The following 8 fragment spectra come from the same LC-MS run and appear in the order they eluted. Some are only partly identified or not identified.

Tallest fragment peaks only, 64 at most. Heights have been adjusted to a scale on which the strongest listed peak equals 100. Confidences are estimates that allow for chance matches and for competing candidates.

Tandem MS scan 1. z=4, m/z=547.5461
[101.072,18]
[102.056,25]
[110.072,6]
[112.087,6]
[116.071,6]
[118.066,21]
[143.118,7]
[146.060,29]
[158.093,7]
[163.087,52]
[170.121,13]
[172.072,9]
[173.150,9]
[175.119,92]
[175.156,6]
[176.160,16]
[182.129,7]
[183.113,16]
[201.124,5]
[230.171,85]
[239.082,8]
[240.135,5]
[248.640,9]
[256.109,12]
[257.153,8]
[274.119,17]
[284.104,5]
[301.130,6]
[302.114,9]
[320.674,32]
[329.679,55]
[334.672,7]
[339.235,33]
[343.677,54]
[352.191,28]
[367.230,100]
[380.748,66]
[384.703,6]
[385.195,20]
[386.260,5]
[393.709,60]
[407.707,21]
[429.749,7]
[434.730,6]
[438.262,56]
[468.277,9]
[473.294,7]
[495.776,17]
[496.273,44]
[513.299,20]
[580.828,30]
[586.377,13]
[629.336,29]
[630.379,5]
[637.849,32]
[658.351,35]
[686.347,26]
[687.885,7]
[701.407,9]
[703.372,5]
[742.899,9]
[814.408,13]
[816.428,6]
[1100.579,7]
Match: [TMT6plex]-HEW[Trp->Kynurenin]QVNGLDDIK[TMT6plex]DR (0.90)
Chemical formula: C89[13C]8H153N25[15N]2O30; Precursor mass error: +3.1 ppm; Backbone bonds with an ion: 10 of 13; Species: Mus musculus; Precursor neutral mass: 2186.155 Da
Annotated peaks:
[101.072,18] [imm Q]
[102.056,25] [imm E]
[110.072,6] [imm H]
[112.087,6] [imm R-NH3]
[116.071,6] [?]
[118.066,21] [?]
[143.118,7] [?]
[146.060,29] [?]
[158.093,7] [y_1-NH3]
[163.087,52] [?]
[170.121,13] [?]
[172.072,9] [internal-NG]
[173.150,9] [?]
[175.119,92] [y_1]
[175.156,6] [?]
[176.160,16] [?]
[182.129,7] [?]
[183.113,16] [?]
[201.124,5] [?]
[230.171,85] [tag ion]
[239.082,8] [?]
[240.135,5] [?]
[248.640,9] [b_2 2+]
[256.109,12] [?]
[257.153,8] [?]
[274.119,17] [?]
[284.104,5] [?]
[301.130,6] [?]
[302.114,9] [?]
[320.674,32] [?]
[329.679,55] [?]
[334.672,7] [b_3-H2O 2+]
[339.235,33] [a_1]
[343.677,54] [b_3 2+]
[352.191,28] [?]
[367.230,100] [b_1]
[380.748,66] [y_4 2+]
[384.703,6] [?]
[385.195,20] [?]
[386.260,5] [?]
[393.709,60] [?]
[407.707,21] [b_4 2+]
[429.749,7] [y_5-NH3 2+]
[434.730,6] [?]
[438.262,56] [y_5 2+]
[468.277,9] [a_2]
[473.294,7] [internal-K[TMT6plex]D]
[495.776,17] [y_6 2+]
[496.273,44] [b_2]
[513.299,20] [?]
[580.828,30] [y_8 2+]
[586.377,13] [internal-DIK[TMT6plex]]
[629.336,29] [y_9-NH3 2+]
[630.379,5] [y_3-NH3]
[637.849,32] [y_9 2+]
[658.351,35] [a_3]
[686.347,26] [b_3]
[687.885,7] [?]
[701.407,9] [internal-DDIK[TMT6plex]]
[703.372,5] [?]
[742.899,9] [y_11-NH3 2+]
[814.408,13] [b_4]
[816.428,6] [?]
[1100.579,7] [?]

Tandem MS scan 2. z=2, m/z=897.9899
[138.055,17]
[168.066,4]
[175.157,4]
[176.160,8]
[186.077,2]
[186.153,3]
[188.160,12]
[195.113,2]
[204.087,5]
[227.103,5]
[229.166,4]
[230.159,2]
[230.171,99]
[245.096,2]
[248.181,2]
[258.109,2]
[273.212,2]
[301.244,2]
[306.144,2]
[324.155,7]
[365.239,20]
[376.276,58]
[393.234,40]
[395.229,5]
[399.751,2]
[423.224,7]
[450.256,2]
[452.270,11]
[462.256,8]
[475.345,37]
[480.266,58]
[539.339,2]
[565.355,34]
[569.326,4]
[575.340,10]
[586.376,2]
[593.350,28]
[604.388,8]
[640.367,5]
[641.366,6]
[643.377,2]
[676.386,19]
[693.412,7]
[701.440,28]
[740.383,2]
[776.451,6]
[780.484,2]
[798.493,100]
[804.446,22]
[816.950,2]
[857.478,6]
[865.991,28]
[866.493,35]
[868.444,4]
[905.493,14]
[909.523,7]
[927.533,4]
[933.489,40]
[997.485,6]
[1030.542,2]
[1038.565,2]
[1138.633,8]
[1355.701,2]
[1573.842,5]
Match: [TMT6plex]-YSIM[Oxidation]QEPPEVK[TMT6plex] (0.99)
Chemical formula: C75[13C]8H133N15[15N]2O24S; Precursor mass error: +0.7 ppm; Backbone bonds with an ion: 10 of 10; Precursor neutral mass: 1793.965 Da
Annotated peaks:
[138.055,17] [?]
[168.066,4] [?]
[175.157,4] [?]
[176.160,8] [?]
[186.077,2] [?]
[186.153,3] [?]
[188.160,12] [?]
[195.113,2] [internal-PP]
[204.087,5] [?]
[227.103,5] [internal-EP]
[229.166,4] [?]
[230.159,2] [?]
[230.171,99] [tag ion]
[245.096,2] [?]
[248.181,2] [?]
[258.109,2] [internal-QE]
[273.212,2] [?]
[301.244,2] [?]
[306.144,2] [internal-EPP-H2O]
[324.155,7] [internal-EPP]
[365.239,20] [a_1]
[376.276,58] [y_1]
[393.234,40] [b_1]
[395.229,5] [?]
[399.751,2] [y_5 2+]
[423.224,7] [internal-PPEV]
[450.256,2] [?]
[452.270,11] [a_2]
[462.256,8] [b_2-H2O]
[475.345,37] [y_2]
[480.266,58] [b_2]
[539.339,2] [?]
[565.355,34] [a_3]
[569.326,4] [?]
[575.340,10] [b_3-H2O]
[586.376,2] [y_3-H2O]
[593.350,28] [b_3]
[604.388,8] [y_3]
[640.367,5] [?]
[641.366,6] [?]
[643.377,2] [?]
[676.386,19] [b_4-CH4SO]
[693.412,7] [?]
[701.440,28] [y_4]
[740.383,2] [b_4]
[776.451,6] [?]
[780.484,2] [y_5-H2O]
[798.493,100] [y_5]
[804.446,22] [b_5-CH4SO]
[816.950,2] [?]
[857.478,6] [?]
[865.991,28] [prec-CH4SO 2+]
[866.493,35] [prec-CH4SO 2+ M+1]
[868.444,4] [b_5]
[905.493,14] [?]
[909.523,7] [y_6-H2O]
[927.533,4] [y_6]
[933.489,40] [b_6-CH4SO]
[997.485,6] [b_6]
[1030.542,2] [b_7-CH4SO]
[1038.565,2] [y_7-NH3]
[1138.633,8] [y_8-CH4SO]
[1355.701,2] [b_10-CH4SO]
[1573.842,5] [?]

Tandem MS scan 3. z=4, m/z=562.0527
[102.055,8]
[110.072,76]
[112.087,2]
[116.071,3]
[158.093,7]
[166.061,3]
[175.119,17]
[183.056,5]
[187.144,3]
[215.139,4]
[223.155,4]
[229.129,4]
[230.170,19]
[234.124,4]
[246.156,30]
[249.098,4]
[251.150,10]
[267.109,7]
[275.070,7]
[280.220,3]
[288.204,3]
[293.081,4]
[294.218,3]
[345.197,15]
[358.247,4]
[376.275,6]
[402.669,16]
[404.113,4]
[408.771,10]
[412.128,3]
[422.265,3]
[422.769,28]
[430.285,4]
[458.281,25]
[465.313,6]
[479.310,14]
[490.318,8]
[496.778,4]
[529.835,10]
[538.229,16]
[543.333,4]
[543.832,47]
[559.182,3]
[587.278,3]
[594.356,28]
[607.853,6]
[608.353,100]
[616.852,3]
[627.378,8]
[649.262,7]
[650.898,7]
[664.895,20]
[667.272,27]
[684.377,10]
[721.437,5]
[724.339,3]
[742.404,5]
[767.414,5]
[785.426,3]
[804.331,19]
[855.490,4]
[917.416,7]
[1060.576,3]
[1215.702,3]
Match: [TMT6plex]-K[TMT6plex]QELEEILHEM[Dioxidation]EAR (0.85)
Chemical formula: C90[13C]8H163N23[15N]2O32S; Precursor mass error: -0.4 ppm; Backbone bonds with an ion: 12 of 13; Species: Mus musculus; Precursor neutral mass: 2244.182 Da
Annotated peaks:
[102.055,8] [imm E]
[110.072,76] [imm H]
[112.087,2] [imm R-NH3]
[116.071,3] [?]
[158.093,7] [y_1-NH3]
[166.061,3] [?]
[175.119,17] [y_1]
[183.056,5] [?]
[187.144,3] [?]
[215.139,4] [?]
[223.155,4] [internal-LH-CO]
[229.129,4] [y_2-NH3]
[230.170,19] [tag ion]
[234.124,4] [?]
[246.156,30] [y_2]
[249.098,4] [internal-HE-H2O]
[251.150,10] [internal-LH]
[267.109,7] [internal-HE]
[275.070,7] [internal-EM[Dioxidation]-H2O]
[280.220,3] [?]
[288.204,3] [?]
[293.081,4] [internal-EM[Dioxidation]]
[294.218,3] [b_1 2+]
[345.197,15] [?]
[358.247,4] [b_2 2+]
[376.275,6] [?]
[402.669,16] [y_6 2+]
[404.113,4] [?]
[408.771,10] [?]
[412.128,3] [?]
[422.265,3] [?]
[422.769,28] [b_3 2+]
[430.285,4] [?]
[458.281,25] [?]
[465.313,6] [?]
[479.310,14] [b_4 2+]
[490.318,8] [?]
[496.778,4] [?]
[529.835,10] [?]
[538.229,16] [y_4]
[543.333,4] [?]
[543.832,47] [b_5 2+]
[559.182,3] [internal-HEM[Dioxidation]E]
[587.278,3] [?]
[594.356,28] [?]
[607.853,6] [?]
[608.353,100] [b_6 2+]
[616.852,3] [?]
[627.378,8] [?]
[649.262,7] [y_5-H2O]
[650.898,7] [?]
[664.895,20] [b_7 2+]
[667.272,27] [y_5]
[684.377,10] [?]
[721.437,5] [b_8 2+]
[724.339,3] [?]
[742.404,5] [?]
[767.414,5] [?]
[785.426,3] [?]
[804.331,19] [y_6]
[855.490,4] [?]
[917.416,7] [y_7]
[1060.576,3] [?]
[1215.702,3] [b_6]

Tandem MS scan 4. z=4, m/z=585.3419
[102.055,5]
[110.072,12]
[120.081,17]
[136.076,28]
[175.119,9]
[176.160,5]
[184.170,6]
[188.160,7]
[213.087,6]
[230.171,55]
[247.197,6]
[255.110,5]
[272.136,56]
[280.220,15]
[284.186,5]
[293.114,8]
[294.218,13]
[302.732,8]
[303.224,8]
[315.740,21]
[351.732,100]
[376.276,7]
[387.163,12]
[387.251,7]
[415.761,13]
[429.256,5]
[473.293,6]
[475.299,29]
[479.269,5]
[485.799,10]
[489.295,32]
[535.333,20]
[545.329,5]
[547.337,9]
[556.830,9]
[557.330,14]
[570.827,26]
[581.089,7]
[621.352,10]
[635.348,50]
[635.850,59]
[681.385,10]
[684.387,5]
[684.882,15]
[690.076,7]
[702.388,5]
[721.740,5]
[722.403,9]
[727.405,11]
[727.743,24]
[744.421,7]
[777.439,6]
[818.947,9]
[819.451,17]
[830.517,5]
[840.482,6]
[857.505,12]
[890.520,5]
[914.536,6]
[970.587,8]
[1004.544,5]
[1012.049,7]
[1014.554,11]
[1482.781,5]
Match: [TMT6plex]-K[TMT6plex]DAGFYEVILK[TMT6plex]DD[Dehydrated]R (0.90)
Chemical formula: C99[13C]12H175N22[15N]3O29; Precursor mass error: +3.6 ppm; Backbone bonds with an ion: 13 of 13; Species: Mus musculus; Precursor neutral mass: 2337.338 Da
Annotated peaks:
[102.055,5] [imm E]
[110.072,12] [?]
[120.081,17] [imm F]
[136.076,28] [imm Y]
[175.119,9] [y_1]
[176.160,5] [?]
[184.170,6] [?]
[188.160,7] [?]
[213.087,6] [?]
[230.171,55] [tag ion]
[247.197,6] [?]
[255.110,5] [y_2-NH3]
[272.136,56] [y_2]
[280.220,15] [?]
[284.186,5] [?]
[293.114,8] [internal-YE]
[294.218,13] [b_1 2+]
[302.732,8] [?]
[303.224,8] [?]
[315.740,21] [?]
[351.732,100] [b_2 2+]
[376.276,7] [?]
[387.163,12] [y_3]
[387.251,7] [b_3 2+]
[415.761,13] [b_4 2+]
[429.256,5] [y_5 2+]
[473.293,6] [internal-K[TMT6plex]D]
[475.299,29] [?]
[479.269,5] [?]
[485.799,10] [y_6 2+]
[489.295,32] [b_5 2+]
[535.333,20] [y_7 2+]
[545.329,5] [?]
[547.337,9] [?]
[556.830,9] [?]
[557.330,14] [?]
[570.827,26] [b_6 2+]
[581.089,7] [prec-NH3 4+]
[621.352,10] [?]
[635.348,50] [b_7 2+]
[635.850,59] [b_7 2+ M+1]
[681.385,10] [y_9 2+]
[684.387,5] [?]
[684.882,15] [b_8 2+]
[690.076,7] [?]
[702.388,5] [?]
[721.740,5] [?]
[722.403,9] [?]
[727.405,11] [?]
[727.743,24] [?]
[744.421,7] [y_4]
[777.439,6] [?]
[818.947,9] [y_12 2+]
[819.451,17] [y_12 2+ M+1]
[830.517,5] [b_4]
[840.482,6] [y_5-NH3]
[857.505,12] [y_5]
[890.520,5] [?]
[914.536,6] [?]
[970.587,8] [y_6]
[1004.544,5] [?]
[1012.049,7] [?]
[1014.554,11] [?]
[1482.781,5] [?]

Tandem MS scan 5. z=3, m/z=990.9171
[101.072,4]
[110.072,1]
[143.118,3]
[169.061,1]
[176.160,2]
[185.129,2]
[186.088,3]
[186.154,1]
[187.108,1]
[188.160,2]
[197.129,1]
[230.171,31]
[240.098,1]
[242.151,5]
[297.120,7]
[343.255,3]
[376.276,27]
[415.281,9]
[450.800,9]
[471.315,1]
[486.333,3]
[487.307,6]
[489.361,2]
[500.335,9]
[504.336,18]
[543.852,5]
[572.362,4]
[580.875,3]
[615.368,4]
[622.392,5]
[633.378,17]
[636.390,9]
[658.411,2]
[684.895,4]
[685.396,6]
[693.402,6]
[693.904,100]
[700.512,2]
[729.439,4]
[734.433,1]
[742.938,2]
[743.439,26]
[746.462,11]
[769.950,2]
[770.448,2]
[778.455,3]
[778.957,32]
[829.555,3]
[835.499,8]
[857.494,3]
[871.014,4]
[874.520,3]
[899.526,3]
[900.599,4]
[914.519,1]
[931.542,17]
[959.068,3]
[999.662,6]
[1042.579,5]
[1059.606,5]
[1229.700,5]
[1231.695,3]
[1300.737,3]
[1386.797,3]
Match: [TMT6plex]-LK[TMT6plex]EAVSGQDVALAGLQGQLEQK[TMT6plex] with an M+1 precursor (0.99)
Chemical formula: C122[13C]12H228N31[15N]3O40; Backbone bonds with an ion: 21 of 21; Species: Mus musculus; Precursor neutral mass: 2969.729 Da (M+1 peak)
Annotated peaks:
[101.072,4] [imm Q]
[110.072,1] [?]
[143.118,3] [?]
[169.061,1] [?]
[176.160,2] [?]
[185.129,2] [internal-AL]
[186.088,3] [internal-GQ]
[186.154,1] [?]
[187.108,1] [internal-VS]
[188.160,2] [?]
[197.129,1] [?]
[230.171,31] [tag ion]
[240.098,1] [?]
[242.151,5] [internal-LQ]
[297.120,7] [?]
[343.255,3] [b_1]
[376.276,27] [y_1]
[415.281,9] [b_3 2+]
[450.800,9] [b_4 2+]
[471.315,1] [?]
[486.333,3] [?]
[487.307,6] [y_2-NH3]
[489.361,2] [?]
[500.335,9] [b_5 2+]
[504.336,18] [y_2]
[543.852,5] [b_6 2+]
[572.362,4] [b_7 2+]
[580.875,3] [?]
[615.368,4] [y_3-H2O]
[622.392,5] [?]
[633.378,17] [y_3]
[636.390,9] [b_8 2+]
[658.411,2] [?]
[684.895,4] [b_9-H2O 2+]
[685.396,6] [b_9-NH3 2+]
[693.402,6] [?]
[693.904,100] [b_9 2+]
[700.512,2] [b_2]
[729.439,4] [y_4-NH3]
[734.433,1] [b_10-H2O 2+]
[742.938,2] [y_12 2+]
[743.439,26] [b_10 2+]
[746.462,11] [y_4]
[769.950,2] [b_11-H2O 2+]
[770.448,2] [b_11-NH3 2+]
[778.455,3] [?]
[778.957,32] [b_11 2+]
[829.555,3] [b_3]
[835.499,8] [b_12 2+]
[857.494,3] [y_5-NH3]
[871.014,4] [b_13 2+]
[874.520,3] [y_5]
[899.526,3] [b_14 2+]
[900.599,4] [b_4]
[914.519,1] [y_6-NH3]
[931.542,17] [y_6]
[959.068,3] [?]
[999.662,6] [b_5]
[1042.579,5] [y_7-NH3]
[1059.606,5] [y_7]
[1229.700,5] [y_9]
[1231.695,3] [?]
[1300.737,3] [y_10]
[1386.797,3] [b_9]

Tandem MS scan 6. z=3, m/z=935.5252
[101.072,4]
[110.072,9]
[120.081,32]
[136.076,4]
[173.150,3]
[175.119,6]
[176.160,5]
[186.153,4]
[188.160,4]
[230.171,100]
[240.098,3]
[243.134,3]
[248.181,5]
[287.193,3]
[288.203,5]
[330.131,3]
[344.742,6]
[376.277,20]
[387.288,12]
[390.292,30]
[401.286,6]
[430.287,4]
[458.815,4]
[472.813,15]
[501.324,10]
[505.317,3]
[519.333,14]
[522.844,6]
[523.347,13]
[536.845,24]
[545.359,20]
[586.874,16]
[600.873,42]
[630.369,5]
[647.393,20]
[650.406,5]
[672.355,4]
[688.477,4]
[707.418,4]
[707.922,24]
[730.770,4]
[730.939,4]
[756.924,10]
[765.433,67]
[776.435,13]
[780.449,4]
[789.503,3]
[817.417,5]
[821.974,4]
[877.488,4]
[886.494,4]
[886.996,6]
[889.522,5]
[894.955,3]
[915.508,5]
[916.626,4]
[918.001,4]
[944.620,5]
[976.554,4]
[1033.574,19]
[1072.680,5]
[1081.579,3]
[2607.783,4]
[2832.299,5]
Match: [TMT6plex]-TK[TMT6plex]LE[Methyl]QQVDDLEGSLEQE[Methyl]K[TMT6plex] (0.90)
Chemical formula: C113[13C]12H209N26[15N]3O42; Precursor mass error: +4.1 ppm; Backbone bonds with an ion: 16 of 17; Precursor neutral mass: 2803.554 Da
Annotated peaks:
[101.072,4] [imm Q]
[110.072,9] [?]
[120.081,32] [?]
[136.076,4] [?]
[173.150,3] [?]
[175.119,6] [?]
[176.160,5] [?]
[186.153,4] [?]
[188.160,4] [?]
[230.171,100] [tag ion]
[240.098,3] [?]
[243.134,3] [internal-LE]
[248.181,5] [?]
[287.193,3] [?]
[288.203,5] [?]
[330.131,3] [internal-VDD]
[344.742,6] [b_2 2+]
[376.277,20] [y_1]
[387.288,12] [?]
[390.292,30] [?]
[401.286,6] [b_3 2+]
[430.287,4] [?]
[458.815,4] [?]
[472.813,15] [b_4 2+]
[501.324,10] [y_2-H2O]
[505.317,3] [?]
[519.333,14] [y_2]
[522.844,6] [?]
[523.347,13] [?]
[536.845,24] [b_5 2+]
[545.359,20] [?]
[586.874,16] [?]
[600.873,42] [b_6 2+]
[630.369,5] [y_3-NH3]
[647.393,20] [y_3]
[650.406,5] [b_7 2+]
[672.355,4] [?]
[688.477,4] [b_2]
[707.418,4] [?]
[707.922,24] [b_8 2+]
[730.770,4] [?]
[730.939,4] [?]
[756.924,10] [b_9-NH3 2+]
[765.433,67] [b_9 2+]
[776.435,13] [y_4]
[780.449,4] [?]
[789.503,3] [?]
[817.417,5] [?]
[821.974,4] [b_10 2+]
[877.488,4] [b_11-H2O 2+]
[886.494,4] [b_11 2+]
[886.996,6] [b_11 2+ M+1]
[889.522,5] [y_5]
[894.955,3] [?]
[915.508,5] [?]
[916.626,4] [a_4]
[918.001,4] [?]
[944.620,5] [b_4]
[976.554,4] [y_6]
[1033.574,19] [y_7]
[1072.680,5] [b_5]
[1081.579,3] [?]
[2607.783,4] [?]
[2832.299,5] [?]

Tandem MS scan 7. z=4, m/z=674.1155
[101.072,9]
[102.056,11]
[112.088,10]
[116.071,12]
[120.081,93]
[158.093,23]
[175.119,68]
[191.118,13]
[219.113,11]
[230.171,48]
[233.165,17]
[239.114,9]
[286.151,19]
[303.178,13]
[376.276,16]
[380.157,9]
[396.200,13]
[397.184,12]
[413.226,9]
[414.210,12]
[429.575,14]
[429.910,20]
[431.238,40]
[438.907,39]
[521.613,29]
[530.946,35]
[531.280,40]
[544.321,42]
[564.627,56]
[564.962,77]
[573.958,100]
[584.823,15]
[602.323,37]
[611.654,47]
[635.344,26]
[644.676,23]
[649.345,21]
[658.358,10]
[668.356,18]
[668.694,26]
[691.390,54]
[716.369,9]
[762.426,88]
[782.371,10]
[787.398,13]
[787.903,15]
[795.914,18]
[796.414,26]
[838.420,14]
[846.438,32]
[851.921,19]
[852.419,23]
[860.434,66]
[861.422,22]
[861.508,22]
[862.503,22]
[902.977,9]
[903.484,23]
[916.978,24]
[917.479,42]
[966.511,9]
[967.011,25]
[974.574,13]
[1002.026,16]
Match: [TMT6plex]-SERD[Dehydrated]EK[TMT6plex]EFEELVAFIQQR (0.40); or [TMT6plex]-S[Dehydrated]ERDEK[TMT6plex]EFEELVAFIQQR (0.20); or [TMT6plex]-SE[Dehydrated]RDEK[TMT6plex]EFEELVAFIQQR (0.05); or [TMT6plex]-SERDE[Dehydrated]K[TMT6plex]EFEELVAFIQQR (0.05)
Precursor neutral mass: 2692.433 Da
Annotated peaks under the best match:
[101.072,9] [imm Q]
[102.056,11] [imm E]
[112.088,10] [imm R-NH3]
[116.071,12] [?]
[120.081,93] [imm F]
[158.093,23] [y_1-NH3]
[175.119,68] [y_1]
[191.118,13] [internal-AF-CO]
[219.113,11] [internal-AF]
[230.171,48] [tag ion]
[233.165,17] [?]
[239.114,9] [?]
[286.151,19] [y_2-NH3]
[303.178,13] [y_2]
[376.276,16] [?]
[380.157,9] [?]
[396.200,13] [?]
[397.184,12] [?]
[413.226,9] [y_3-H2O]
[414.210,12] [y_3-NH3]
[429.575,14] [?]
[429.910,20] [?]
[431.238,40] [y_3]
[438.907,39] [b_7 3+]
[521.613,29] [?]
[530.946,35] [b_9 3+]
[531.280,40] [b_9 3+ M+1]
[544.321,42] [y_4]
[564.627,56] [?]
[564.962,77] [?]
[573.958,100] [b_10 3+]
[584.823,15] [b_6-NH3 2+]
[602.323,37] [?]
[611.654,47] [b_11 3+]
[635.344,26] [?]
[644.676,23] [b_12 3+]
[649.345,21] [b_7-NH3 2+]
[658.358,10] [?]
[668.356,18] [b_13 3+]
[668.694,26] [b_13 3+ M+1]
[691.390,54] [y_5]
[716.369,9] [?]
[762.426,88] [y_6]
[782.371,10] [?]
[787.398,13] [b_9-NH3 2+]
[787.903,15] [b_9-NH3 2+ M+1]
[795.914,18] [b_9 2+]
[796.414,26] [b_9 2+ M+1]
[838.420,14] [?]
[846.438,32] [?]
[851.921,19] [b_10-NH3 2+]
[852.419,23] [b_10-NH3 2+ M+1]
[860.434,66] [b_10 2+]
[861.422,22] [?]
[861.508,22] [?]
[862.503,22] [?]
[902.977,9] [?]
[903.484,23] [?]
[916.978,24] [b_11 2+]
[917.479,42] [b_11 2+ M+1]
[966.511,9] [b_12 2+]
[967.011,25] [?]
[974.574,13] [y_8]
[1002.026,16] [b_13 2+]

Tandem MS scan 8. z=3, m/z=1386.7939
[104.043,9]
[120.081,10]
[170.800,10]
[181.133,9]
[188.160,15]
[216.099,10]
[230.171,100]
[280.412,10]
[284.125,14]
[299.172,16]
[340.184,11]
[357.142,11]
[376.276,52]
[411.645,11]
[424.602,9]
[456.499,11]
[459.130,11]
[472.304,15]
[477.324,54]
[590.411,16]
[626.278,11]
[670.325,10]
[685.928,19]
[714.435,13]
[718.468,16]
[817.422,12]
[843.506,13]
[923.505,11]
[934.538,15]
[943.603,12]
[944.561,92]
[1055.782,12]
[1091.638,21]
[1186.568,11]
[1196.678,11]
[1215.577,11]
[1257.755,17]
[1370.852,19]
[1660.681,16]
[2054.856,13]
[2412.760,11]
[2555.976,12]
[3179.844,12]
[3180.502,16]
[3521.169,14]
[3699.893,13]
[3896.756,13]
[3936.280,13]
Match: [TMT6plex]-IK[TMT6plex]QDSNLIGPEGGVLSSTVVSQVQAVFPEGALTK[TMT6plex] with an M+2 precursor (0.90)
Chemical formula: C177[13C]12H314N43[15N]3O57; Backbone bonds with an ion: 10 of 33; Species: Mus musculus; Precursor neutral mass: 4157.360 Da (M+2 peak)
Annotated peaks:
[104.043,9] [?]
[120.081,10] [imm F]
[170.800,10] [?]
[181.133,9] [?]
[188.160,15] [?]
[216.099,10] [internal-SQ]
[230.171,100] [tag ion]
[280.412,10] [?]
[284.125,14] [internal-GPE]
[299.172,16] [internal-VQA]
[340.184,11] [?]
[357.142,11] [?]
[376.276,52] [y_1]
[411.645,11] [?]
[424.602,9] [?]
[456.499,11] [?]
[459.130,11] [?]
[472.304,15] [b_4 2+]
[477.324,54] [y_2]
[590.411,16] [y_3]
[626.278,11] [?]
[670.325,10] [?]
[685.928,19] [b_8 2+]
[714.435,13] [b_9 2+]
[718.468,16] [y_5]
[817.422,12] [?]
[843.506,13] [?]
[923.505,11] [?]
[934.538,15] [?]
[943.603,12] [b_4]
[944.561,92] [y_7]
[1055.782,12] [?]
[1091.638,21] [y_8]
[1186.568,11] [?]
[1196.678,11] [?]
[1215.577,11] [?]
[1257.755,17] [b_7]
[1370.852,19] [b_8]
[1660.681,16] [?]
[2054.856,13] [?]
[2412.760,11] [?]
[2555.976,12] [?]
[3179.844,12] [?]
[3180.502,16] [?]
[3521.169,14] [?]
[3699.893,13] [?]
[3896.756,13] [?]
[3936.280,13] [?]

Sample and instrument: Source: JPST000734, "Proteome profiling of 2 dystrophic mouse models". Sample species: Mus musculus. Conditions of this sample: strain: C57BL/6 background; material: tibialis anterior muscle; health: mixed: healthy and Duchenne muscular dystrophy models; time: 80 weeks of age; multiplexed genotypes: wild type, mdx, mdx52 (3 mice each); fraction: IEF fraction 60. Proteins were subjected to digestion with trypsin. MS/MS on Q Exactive, fragmentation by HCD.